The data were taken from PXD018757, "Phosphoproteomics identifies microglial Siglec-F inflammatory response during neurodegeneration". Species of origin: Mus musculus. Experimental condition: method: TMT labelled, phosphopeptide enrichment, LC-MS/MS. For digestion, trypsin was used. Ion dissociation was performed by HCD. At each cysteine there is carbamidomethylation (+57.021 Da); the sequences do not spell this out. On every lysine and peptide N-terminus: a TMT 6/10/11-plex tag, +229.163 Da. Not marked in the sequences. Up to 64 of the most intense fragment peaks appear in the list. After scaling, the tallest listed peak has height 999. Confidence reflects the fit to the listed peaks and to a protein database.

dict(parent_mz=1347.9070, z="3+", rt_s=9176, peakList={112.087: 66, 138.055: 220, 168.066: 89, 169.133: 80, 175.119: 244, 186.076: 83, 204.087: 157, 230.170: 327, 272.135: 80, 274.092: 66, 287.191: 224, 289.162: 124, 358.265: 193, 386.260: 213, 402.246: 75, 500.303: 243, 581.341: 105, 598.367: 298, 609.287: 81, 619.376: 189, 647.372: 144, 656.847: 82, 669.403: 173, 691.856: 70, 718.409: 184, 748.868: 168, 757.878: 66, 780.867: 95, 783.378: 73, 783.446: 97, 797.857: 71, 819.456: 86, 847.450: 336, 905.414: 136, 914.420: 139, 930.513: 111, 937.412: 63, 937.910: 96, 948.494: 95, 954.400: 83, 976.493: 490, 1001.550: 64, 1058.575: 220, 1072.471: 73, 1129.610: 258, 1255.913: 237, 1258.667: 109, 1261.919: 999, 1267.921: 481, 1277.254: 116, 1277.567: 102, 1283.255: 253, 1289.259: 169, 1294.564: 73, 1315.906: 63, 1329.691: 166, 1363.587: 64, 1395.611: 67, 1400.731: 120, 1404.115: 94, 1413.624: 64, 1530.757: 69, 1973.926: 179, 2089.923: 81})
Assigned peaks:
| m/z | ion |
|---|---|
| 175.119 | y1 +R |
| 289.162 | y2 +N |
| 402.246 | y3 +I |
| 598.367 | y5 +PV |
| 669.403 | y6 +A |
| 783.446 | y7 +N |
| 930.513 | y8 +F |
| 1001.550 | y9 +A |
| 1058.575 | y10 +G |
| 1129.610 | y11 +A |
| 1329.691 | y13 +AE |
| 1400.731 | y14 +A |
| 1973.926 | y19 |
| 287.191 | b1 +G |
| 386.260 | b2 +V |
| 500.303 | b3 +N |
| 647.372 | b4 +F |
| 718.409 | b5 +A |
| 847.450 | b6 +E |
| 976.493 | b7 +E |
| 272.135 | y2-NH3 |
| 581.341 | y5-NH3 |
| 691.856 | y14-H2O^2 |
| 780.867 | b12-H3PO4^2 |
| 358.265 | a2 |
| 619.376 | a4 |
| 819.456 | a6 |
| 948.494 | a7 |
| 112.087 | imm R-NH3 |
| 230.170 | whole tag |
Proposed peptide: GVNFAEEPM[Oxidation]RS[Phospho]DS[Phospho]ENGEEEEAAEAGAFNAPVINR
Probability: 0.99
Modified residues: oxidation on M9, phosphorylation on S11 and phosphorylation on S13; Precursor error: +0.4 ppm; Explained intensity: 52%; Cleavages seen: 20 of 33; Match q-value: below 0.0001; From protein: cAMP-dependent protein kinase type II-beta regulatory subunit (Prkar2b, P31324); Stretches of unproven order: P8-N15, G16-E20, A22-E23, P30-V31